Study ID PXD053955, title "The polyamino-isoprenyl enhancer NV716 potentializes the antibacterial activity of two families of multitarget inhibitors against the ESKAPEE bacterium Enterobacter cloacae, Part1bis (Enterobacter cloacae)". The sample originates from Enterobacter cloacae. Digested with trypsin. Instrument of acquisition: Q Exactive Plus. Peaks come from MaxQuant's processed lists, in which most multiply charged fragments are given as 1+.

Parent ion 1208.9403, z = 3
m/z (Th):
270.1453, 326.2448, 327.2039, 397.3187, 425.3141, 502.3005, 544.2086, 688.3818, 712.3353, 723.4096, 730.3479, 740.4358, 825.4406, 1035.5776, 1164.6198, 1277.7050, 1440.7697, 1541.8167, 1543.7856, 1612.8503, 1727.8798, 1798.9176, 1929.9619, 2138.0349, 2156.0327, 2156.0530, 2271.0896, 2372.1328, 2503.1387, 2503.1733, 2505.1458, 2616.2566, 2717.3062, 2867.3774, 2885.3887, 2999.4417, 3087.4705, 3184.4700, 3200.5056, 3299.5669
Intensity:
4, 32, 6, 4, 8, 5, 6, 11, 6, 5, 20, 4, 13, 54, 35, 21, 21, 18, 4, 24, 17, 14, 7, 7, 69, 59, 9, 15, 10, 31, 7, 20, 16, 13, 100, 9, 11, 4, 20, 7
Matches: {"VILVNSNPATIMTDPEMADATYIEPIHWEVVR": "99%"}
Matched intensity: 82%
Cleavages seen: 22 of 31
Order not shown by the fragments: V1-L3, N5-S6, P8-A9, P15-E16, P25-I26, E29-R32
Peak annotations: PAT internal = 270.1453, b3 = 326.2448, LVN internal = 327.2039, a4 = 397.3187, b4 = 425.3141, y4 = 502.3005, PEMAD internal = 544.2086, y5 = 688.3818, b7-NH3 = 723.4096, b7 = 740.4358, y6 = 825.4406, y8 = 1035.5776, y9 = 1164.6198, y10 = 1277.7050, y11 = 1440.7697, y12 = 1541.8167, y13 = 1612.8503, y14 = 1727.8798, y15 = 1798.9176, y16 = 1929.9619, y18-H2O = 2138.0349, y18 = 2156.0530, y19 = 2271.0896, y20 = 2372.1328, y21 = 2503.1733, y22 = 2616.2566, y23 = 2717.3062, y25-H2O = 2867.3774, y25 = 2885.3887, y26 = 2999.4417, y28 = 3200.5056, y29 = 3299.5669